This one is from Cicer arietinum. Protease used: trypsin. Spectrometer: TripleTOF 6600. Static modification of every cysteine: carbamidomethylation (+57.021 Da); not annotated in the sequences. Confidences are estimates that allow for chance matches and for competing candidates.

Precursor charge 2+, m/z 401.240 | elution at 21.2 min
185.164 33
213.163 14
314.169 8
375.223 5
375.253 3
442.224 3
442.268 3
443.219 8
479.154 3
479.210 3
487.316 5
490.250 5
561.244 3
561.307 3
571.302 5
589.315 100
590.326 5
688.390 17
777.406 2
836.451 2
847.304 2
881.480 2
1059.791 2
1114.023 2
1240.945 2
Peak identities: 375.223 y3 +VEK, 490.250 y4 +D, 589.315 y5 +V, 688.390 y6 +V, 213.163 b2 +LV, 571.302 y5-H2O, 185.164 a2, 314.169 int. VVD
Ranking:
1) LVVDVEK, confident, 98%
Modifications: none; Molecular formula: C36H64N8O12; Theoretical neutral mass: 800.4644 Da; Bond coverage: 4 of 6; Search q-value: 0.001; Measured neutral mass: 800.465 Da; Order not shown by the fragments: V5-K7